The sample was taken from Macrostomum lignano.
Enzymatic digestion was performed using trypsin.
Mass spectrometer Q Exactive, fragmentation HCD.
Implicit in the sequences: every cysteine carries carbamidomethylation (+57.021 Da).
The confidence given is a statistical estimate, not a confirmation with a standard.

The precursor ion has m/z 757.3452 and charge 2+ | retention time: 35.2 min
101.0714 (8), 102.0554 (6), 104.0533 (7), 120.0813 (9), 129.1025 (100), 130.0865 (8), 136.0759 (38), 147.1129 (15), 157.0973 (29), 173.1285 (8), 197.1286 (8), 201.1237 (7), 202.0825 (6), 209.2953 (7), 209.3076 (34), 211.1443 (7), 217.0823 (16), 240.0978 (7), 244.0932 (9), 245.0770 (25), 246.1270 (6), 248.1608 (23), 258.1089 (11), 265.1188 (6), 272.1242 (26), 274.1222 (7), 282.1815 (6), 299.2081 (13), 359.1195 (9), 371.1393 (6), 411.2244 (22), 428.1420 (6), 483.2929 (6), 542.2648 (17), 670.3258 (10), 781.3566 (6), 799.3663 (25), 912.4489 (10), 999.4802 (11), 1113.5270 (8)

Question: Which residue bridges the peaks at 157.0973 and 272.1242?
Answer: The match is aspartate (D): gap 115.0269, residue mass 115.0269.

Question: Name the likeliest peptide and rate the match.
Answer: GVDENSIEQMYTK
Assignment confidence: 0.99

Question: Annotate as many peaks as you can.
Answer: immonium Q at 101.0714, immonium E at 102.0554, immonium M at 104.0533, a2 at 129.1025, y1-NH3 at 130.0865, immonium Y at 136.0759, y1 at 147.1129, b2 at 157.0973, int SI-CO at 173.1285, int SI at 201.1237, int NS at 202.0825, int DE-CO at 217.0823, int EQ-H2O at 240.0978, int EN at 244.0932, int DE at 245.0770, y2 at 248.1608, int EQ at 258.1089, int YT at 265.1188, b3 at 272.1242, int DEN at 359.1195, y3 at 411.2244, y4 at 542.2648, y5 at 670.3258, y6-H2O at 781.3566, y6 at 799.3663, y7 at 912.4489, y8 at 999.4802, y9 at 1113.5270

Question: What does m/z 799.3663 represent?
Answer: m/z 799.3663 is assigned as y6, that is, the last 6 residues (EQMYTK), charge 1+.

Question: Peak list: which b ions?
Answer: b2 and b3.

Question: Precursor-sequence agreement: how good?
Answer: -0.5 ppm, based on a calculated m/z of 757.3456.